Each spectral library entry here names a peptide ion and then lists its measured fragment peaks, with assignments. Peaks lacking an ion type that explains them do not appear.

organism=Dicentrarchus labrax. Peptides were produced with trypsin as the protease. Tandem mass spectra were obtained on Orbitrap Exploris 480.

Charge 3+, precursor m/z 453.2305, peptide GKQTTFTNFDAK
120.081 = 100 <imm(F)>
129.102 = 71 <y1-18>
130.087 = 9 <y1-17>
147.113 = 21 <y1>
186.124 = 12 <b2>
200.140 = 6 <y2-18>
201.124 = 4 <y2-17>
212.105 = 4 <internal QT-18>
216.099 = 6 <internal TN>
218.151 = 38 <y2>
230.114 = 4 <internal QT>
234.124 = 4 <internal NF-28>
249.638 = 6 <b5-18^2>
262.120 = 6 <internal NF>
296.171 = 5 <b3-18>
333.178 = 14 <y3>
377.149 = 5 <internal NFD>
397.217 = 6 <b4-18>
415.230 = 7 <b4>
480.249 = 21 <y4>
498.270 = 9 <b5-18>
577.266 = 8 <y5-17>
594.289 = 28 <y5>
645.337 = 4 <b6-18>
663.344 = 5 <b6>
678.309 = 6 <y6-17>
695.338 = 38 <y6>
824.398 = 5 <y7-18>
842.404 = 7 <y7>
ID confidence: firm

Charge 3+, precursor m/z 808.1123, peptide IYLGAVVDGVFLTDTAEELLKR
120.081 = 44 <imm(F)>
136.076 = 90 <imm(Y)>
143.118 = 10 <internal LG-28>
145.097 = 23 <internal TA-28>
171.113 = 14 <internal LG>
173.092 = 15 <internal TA>
175.119 = 25 <y1>
197.129 = 6 <internal LT-18>
215.139 = 7 <internal LT>
228.134 = 20 <internal GAV>
242.148 = 19 <internal LGA>
249.160 = 100 <a2>
272.125 = 15 <internal VDG>
277.155 = 63 <b2>
327.202 = 8 <internal GAVV>
334.176 = 7 <internal YLG>
341.218 = 11 <internal LGAV>
371.192 = 10 <internal VVDG>
405.215 = 11 <internal YLGA>
718.397 = 13 <y12^2>
787.471 = 10 <y6>
796.435 = 13 <y14^2>
853.955 = 13 <y15^2>
858.503 = 10 <y7>
903.487 = 19 <y16^2>
959.550 = 20 <y8>
988.537 = 8 <y18^2>
1017.051 = 17 <y19^2>
1073.590 = 11 <y20^2>
1074.583 = 34 <y9>
1175.625 = 52 <y10>
1288.709 = 32 <y11>
1435.783 = 57 <y12>
1591.869 = 14 <y14>
1706.900 = 18 <y15>
1805.969 = 7 <y16>
ID confidence: firm

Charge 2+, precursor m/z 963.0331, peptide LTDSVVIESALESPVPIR
175.119 = 31 <y1>
187.144 = 15 <a2>
197.129 = 14 <b2-18>
215.140 = 17 <b2>
385.255 = 28 <y3>
399.188 = 22 <b4-18>
401.204 = 11 <internal DSVV>
403.183 = 11 <internal TDSV>
417.200 = 20 <b4>
488.274 = 15 <a5>
498.258 = 29 <b5-18>
516.269 = 23 <b5>
581.380 = 18 <y5>
597.330 = 16 <b6-18>
615.339 = 17 <b6>
668.412 = 47 <y6>
797.456 = 27 <y7>
981.580 = 26 <y9>
1068.610 = 59 <y10>
1197.652 = 84 <y11>
1310.734 = 100 <y12>
1409.807 = 85 <y13>
ID confidence: firm

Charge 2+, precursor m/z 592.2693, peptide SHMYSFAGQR
129.066 = 3 <internal AG>
136.076 = 2 <imm(Y)>
175.119 = 9 <y1>
197.103 = 16 <a2>
207.088 = 4 <b2-18>
225.098 = 100 <b2>
269.105 = 4 <internal HM>
338.128 = 4 <b3-18>
343.172 = 3 <y3-17>
356.139 = 30 <b3>
360.199 = 4 <y3>
431.234 = 5 <y4>
519.202 = 2 <b4>
548.755 = 8 <y9^2>
578.305 = 6 <y5>
583.269 = 2 <p-18^2>
665.337 = 23 <y6>
828.400 = 54 <y7>
959.441 = 75 <y8>
ID confidence: firm

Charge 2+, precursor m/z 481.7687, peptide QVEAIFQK
120.081 = 44 <imm(F)>
129.102 = 100 <y1-18>
130.086 = 53 <y1-17>
147.113 = 80 <y1>
200.139 = 82 <a2>
201.087 = 14 <internal EA>
210.123 = 13 <b2-18>
211.107 = 23 <b2-17>
228.134 = 16 <b2>
257.160 = 15 <y2-18>
258.144 = 26 <y2-17>
275.171 = 18 <y2>
276.134 = 23 <internal FQ>
314.170 = 8 <internal EAI>
329.184 = 7 <a3>
339.165 = 10 <b3-18>
340.149 = 30 <b3-17>
410.202 = 26 <b4-18>
411.189 = 20 <b4-17>
422.239 = 59 <y3>
472.763 = 48 <p-18^2>
523.288 = 30 <b5-18>
535.325 = 22 <y4>
606.360 = 34 <y5>
670.352 = 14 <b6-18>
717.390 = 16 <y6-18>
735.405 = 40 <y6>
ID confidence: firm

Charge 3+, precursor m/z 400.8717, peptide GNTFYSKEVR
120.081 = 48 <imm(F)>
136.076 = 79 <imm(Y)>
144.078 = 9 <a2>
155.045 = 38 <b2-17>
158.094 = 7 <y1-17>
172.071 = 34 <b2>
175.119 = 34 <y1>
216.135 = 9 <internal SK>
221.128 = 69 <internal TF-28>
223.108 = 10 <internal YS-28>
231.112 = 10 <internal TF-18>
249.123 = 20 <internal TF>
251.103 = 7 <internal YS>
255.109 = 7 <b3-18>
257.653 = 8 <y4-17^2>
266.167 = 14 <y4^2>
273.122 = 6 <b3>
274.188 = 55 <y2>
283.145 = 15 <internal FY-28>
300.678 = 6 <y5-18^2>
309.682 = 47 <y5^2>
311.138 = 6 <internal FY>
382.210 = 11 <y6-18^2>
391.214 = 95 <y6^2>
403.230 = 55 <y3>
464.748 = 45 <y7^2>
506.269 = 7 <y8-18^2>
515.271 = 20 <y8^2>
531.325 = 34 <y4>
563.780 = 18 <y9-17^2>
600.345 = 6 <y5-18>
618.357 = 100 <y5>
781.420 = 81 <y6>
ID confidence: firm